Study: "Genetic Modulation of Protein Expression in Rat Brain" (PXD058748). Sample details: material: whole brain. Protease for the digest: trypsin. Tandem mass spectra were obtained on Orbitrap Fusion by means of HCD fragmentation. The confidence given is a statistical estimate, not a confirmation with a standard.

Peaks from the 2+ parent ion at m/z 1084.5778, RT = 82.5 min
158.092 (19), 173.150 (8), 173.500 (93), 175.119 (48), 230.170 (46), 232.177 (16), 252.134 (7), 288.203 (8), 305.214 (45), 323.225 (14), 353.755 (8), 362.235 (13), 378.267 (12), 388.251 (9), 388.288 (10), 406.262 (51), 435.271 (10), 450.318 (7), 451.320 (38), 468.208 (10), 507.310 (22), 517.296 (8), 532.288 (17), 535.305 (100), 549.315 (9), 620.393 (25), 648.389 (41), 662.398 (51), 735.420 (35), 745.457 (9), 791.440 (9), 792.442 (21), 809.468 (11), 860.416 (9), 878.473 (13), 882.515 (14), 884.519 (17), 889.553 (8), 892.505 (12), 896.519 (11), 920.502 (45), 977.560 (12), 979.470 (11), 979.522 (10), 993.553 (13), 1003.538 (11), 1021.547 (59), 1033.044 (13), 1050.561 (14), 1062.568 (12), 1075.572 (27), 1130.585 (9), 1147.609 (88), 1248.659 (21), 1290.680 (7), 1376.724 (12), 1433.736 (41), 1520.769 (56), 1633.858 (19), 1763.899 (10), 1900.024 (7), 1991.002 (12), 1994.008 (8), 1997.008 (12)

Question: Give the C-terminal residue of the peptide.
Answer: Arginine (R)

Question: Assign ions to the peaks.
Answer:
y1-NH3	158.092
y1	175.119
y2	288.203
whole tag	305.214
a1	378.267
b1	406.262
y3	435.271
a2	507.310
b2-H2O	517.296
y4-NH3	532.288
b2	535.305
y4	549.315
a3	620.393
b3	648.389
y5	662.398
b4	735.420
y6	791.440
b5	792.442
y7	878.473
a6	892.505
b6	920.502
y8	979.522
a7	993.553
b7-H2O	1003.538
b7	1021.547
y9	1050.561
p-H2O²⁺	1075.572
y10-NH3	1130.585
y10	1147.609
y11	1248.659
b10	1290.680
y12	1376.724
y13	1433.736
y14	1520.769
y15	1633.858

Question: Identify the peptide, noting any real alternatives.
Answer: [TMTpro]-TELSGQTPATSELNFLR, firm

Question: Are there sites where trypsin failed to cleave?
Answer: No, none.

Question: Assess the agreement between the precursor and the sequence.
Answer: Error in ppm: -1.6 (calculated m/z 1084.5796).